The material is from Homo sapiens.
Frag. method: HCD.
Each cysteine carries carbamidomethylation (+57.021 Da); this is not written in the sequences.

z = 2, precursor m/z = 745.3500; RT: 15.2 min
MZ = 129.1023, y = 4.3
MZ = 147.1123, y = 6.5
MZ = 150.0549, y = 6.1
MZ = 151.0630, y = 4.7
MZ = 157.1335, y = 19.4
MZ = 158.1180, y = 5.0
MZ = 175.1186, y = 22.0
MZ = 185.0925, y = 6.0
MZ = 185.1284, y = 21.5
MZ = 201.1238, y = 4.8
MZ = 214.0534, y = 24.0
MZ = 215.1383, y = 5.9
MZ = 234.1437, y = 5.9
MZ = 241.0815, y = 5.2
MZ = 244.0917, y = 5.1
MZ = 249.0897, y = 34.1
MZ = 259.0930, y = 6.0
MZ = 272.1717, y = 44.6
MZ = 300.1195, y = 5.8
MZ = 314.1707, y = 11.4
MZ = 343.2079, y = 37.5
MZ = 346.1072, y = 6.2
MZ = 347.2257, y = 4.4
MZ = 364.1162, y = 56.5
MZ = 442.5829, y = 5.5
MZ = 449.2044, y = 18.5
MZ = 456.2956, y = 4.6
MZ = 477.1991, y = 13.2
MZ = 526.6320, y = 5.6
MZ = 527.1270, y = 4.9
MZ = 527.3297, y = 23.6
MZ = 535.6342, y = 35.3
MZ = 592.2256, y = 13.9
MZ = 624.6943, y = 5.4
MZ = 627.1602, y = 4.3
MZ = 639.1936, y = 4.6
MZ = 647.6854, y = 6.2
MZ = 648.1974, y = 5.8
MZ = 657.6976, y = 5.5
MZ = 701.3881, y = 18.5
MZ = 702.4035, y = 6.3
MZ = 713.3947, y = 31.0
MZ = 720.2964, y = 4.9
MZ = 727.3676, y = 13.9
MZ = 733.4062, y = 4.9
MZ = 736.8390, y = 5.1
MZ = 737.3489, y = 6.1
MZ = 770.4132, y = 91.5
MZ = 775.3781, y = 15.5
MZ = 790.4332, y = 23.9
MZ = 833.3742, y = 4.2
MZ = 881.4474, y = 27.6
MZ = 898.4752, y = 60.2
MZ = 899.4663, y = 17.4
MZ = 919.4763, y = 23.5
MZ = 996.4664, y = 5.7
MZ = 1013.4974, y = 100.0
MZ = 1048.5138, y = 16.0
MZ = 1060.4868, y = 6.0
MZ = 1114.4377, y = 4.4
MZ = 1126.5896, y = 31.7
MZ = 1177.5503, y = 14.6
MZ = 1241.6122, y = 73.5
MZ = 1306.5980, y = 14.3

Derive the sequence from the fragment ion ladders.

The precursor m/z of 745.3500 at charge 2+ translates to a neutral mass of 1488.685 Da.

y ladder, starting at 19.018 for water plus a proton, read from the C-terminus:
y1 175.1186: +156.1008 = R
y2 272.1717: +97.0531 = P
y3 343.2079: +71.0362 = A
y4 456.2956: +113.0877 = L/I
y5 527.3297: +71.0341 = A
y? 713.3947: +186.0650 = possibly W, or A + D, or E + G (order not shown)
y? 770.4132: +57.0185 = G
y? 898.4752: +128.0620 = Q
y? 1013.4974: +115.0222 = D
y? 1126.5896: +113.0922 = L/I
y? 1241.6122: +115.0226 = D
Beyond the last y ion, up to the whole peptide (MH+): 248.08 = possibly M(+15.99) + T (order not shown)

For the b series, read from the N-terminus and start from a proton (1.007):
b2 249.0897: +248.0824 = possibly M(+15.99) + T (order not shown)
b3 364.1162: +115.0265 = D
b4 477.1991: +113.0829 = L/I
b5 592.2256: +115.0265 = D

So far the sequence reads {248.0824}DLDQG{186.0650}ALAPR, with masses in place of the unread parts. L is written for L/I.

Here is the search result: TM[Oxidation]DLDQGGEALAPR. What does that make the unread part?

The gap of 248.0824 is TM[Oxidation], calculated 248.083.
The gap of 186.0650 is GE, calculated 186.064.
Peptide mass: 1488.688 Da (calculated).

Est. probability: 99%
Peak annotations: 175.1186: y1 | 272.1717: y2 | 343.2079: y3 | 456.2956: y4 | 527.3297: y5 | 713.3947: y7 | 770.4132: y8 | 898.4752: y9 | 1013.4974: y10 | 1126.5896: y11 | 1241.6122: y12 | 249.0897: b2 | 364.1162: b3 | 477.1991: b4 | 592.2256: b5 | 881.4474: y9-NH3 | 996.4664: y10-NH3 | 185.0925: b2-CH4SO | 300.1195: b3-CH4SO | 346.1072: b3-H2O | 449.2044: a4 | 736.8390: precursor-NH3++ | 157.1335: int(AL-CO) | 185.1284: int(AL) | 244.0917: int(DQ) | 314.1707: int(EAL)